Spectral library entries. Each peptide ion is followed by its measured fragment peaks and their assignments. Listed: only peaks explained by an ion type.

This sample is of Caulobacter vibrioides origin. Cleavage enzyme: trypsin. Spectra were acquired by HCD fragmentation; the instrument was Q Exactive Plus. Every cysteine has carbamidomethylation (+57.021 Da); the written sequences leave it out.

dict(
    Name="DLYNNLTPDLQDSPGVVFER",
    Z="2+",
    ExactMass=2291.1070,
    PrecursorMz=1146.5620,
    MZ=[175.119, 201.123, 228.134, 229.093, 229.118, 278.113, 304.161, 342.176, 392.155, 392.186, 451.230, 454.227, 488.213, 505.240, 550.299, 569.256, 603.241, 620.267, 716.323, 729.869, 733.351, 780.386, 803.441, 816.390, 817.373, 834.395, 890.472, 1005.498, 1116.531, 1133.559, 1246.644, 1344.642, 1361.666, 1440.720, 1441.725, 1458.721, 1542.755, 1559.768, 1672.852, 1786.897],
    rel=[6, 5, 3, 6, 6, 7, 4, 5, 3, 2, 12, 2, 3, 5, 11, 3, 8, 8, 6, 4, 10, 2, 17, 3, 11, 5, 29, 9, 2, 9, 16, 2, 4, 3, 4, 100, 1, 29, 7, 3],
    ion=["y1", "a2", "NL internal", "NN internal", "b2", "YN internal", "y2", "NNL internal", "YNN internal", "b3", "y3", "PDLQ internal", "b4-18", "LYNN internal", "y4", "PDLQD internal", "b5-17", "b5", "b6-17", "y13^2", "b6", "y14^2", "y7", "b7-18", "b7-17", "b7", "y8", "y9", "y10-17", "y10", "y11", "y12-17", "y12", "y13-18", "y13-18 iso1", "y13", "y14-17", "y14", "y15", "y16"]
)
Confidence: confident, 99%